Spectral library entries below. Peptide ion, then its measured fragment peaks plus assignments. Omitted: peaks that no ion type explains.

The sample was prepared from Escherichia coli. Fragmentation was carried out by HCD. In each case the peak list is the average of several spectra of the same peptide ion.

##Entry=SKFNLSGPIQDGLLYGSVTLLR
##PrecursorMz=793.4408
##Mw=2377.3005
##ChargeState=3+
Peak m/z	RA	Ion
908.519	100	y8
745.456	95	y7
1021.604	38	y9
136.076	23	immonium Y
688.435	19	y6
502.335	15	y4
1357.711	11	b13
1244.627	11	b12
175.119	10	y1
1306.736	10	y12
944.517	10	b9
601.403	9	y5
590.329	8	b5
216.134	8	b2
622.817	8	b12^2
286.140	5	int. DGL
120.081	5	immonium F
101.071	4	immonium Q
//
Confidence in the match: 99%

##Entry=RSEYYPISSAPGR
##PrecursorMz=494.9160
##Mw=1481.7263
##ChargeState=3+
Peak m/z	RA	Ion
699.312	100	b5
574.296	95	y6
136.076	69	immonium Y
536.248	44	b4
183.150	33	int. PI-28
671.317	27	a5
175.120	25	y1
329.194	20	y3
487.264	19	y5
312.167	16	y3-17
687.379	14	y7
173.129	13	int. IS-28
211.145	12	int. PI
784.433	12	y8
201.124	10	int. IS
373.184	10	b3
147.077	10	int. SS-28
400.231	9	y4
508.254	6	a4
881.456	6	a7
556.287	5	y6-18
183.113	4	int. IS-18
112.088	4	immonium R-17
392.721	4	y8^2
158.093	4	y1-17
398.686	4	b6^2
909.451	4	b7
165.101	4	y3^2
155.082	4	int. PG
298.178	3	int. PIS
157.109	3	y1-18
175.072	2	int. SS
//
Confidence in the match: 99%

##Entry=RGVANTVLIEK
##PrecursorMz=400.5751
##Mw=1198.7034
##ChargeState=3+
Peak m/z	RA	Ion
86.097	100	immonium L/I
502.321	72	y4
258.145	45	y2-18
498.278	45	b5
276.155	42	y2
129.102	42	y1-18
599.326	41	b6
147.113	39	y1
384.235	36	b4
84.081	33	immonium K-17
389.239	30	y3
313.198	28	b3
199.180	24	int. LI-28
581.316	21	b6-18
185.165	20	int. VL-28
173.129	20	int. TV-28
571.331	20	a6
130.086	20	y1-17
227.176	16	int. LI
277.163	15	y2 iso1
87.056	15	immonium N
670.392	15	a7
601.388	14	y5
291.161	13	b6-18^2
84.045	10	immonium E-18
201.123	10	int. TV
213.160	10	int. VL
356.243	9	a4
102.055	9	immonium E
285.203	8	a3
143.118	8	int. VA-28
183.113	7	int. TV-18
215.139	7	int. IE-28
702.439	7	y6
243.134	6	int. IE
698.392	5	b7
300.167	5	b6^2
681.368	5	b7-17
470.284	4	a5
158.092	4	int. AN-28
171.113	4	int. VA
186.088	4	int. AN
793.467	3	b8-18
112.087	3	immonium R-17
481.252	3	b5-17
527.304	3	b10^2
157.097	2	int. GV
101.108	2	immonium K
//
Confidence in the match: 99%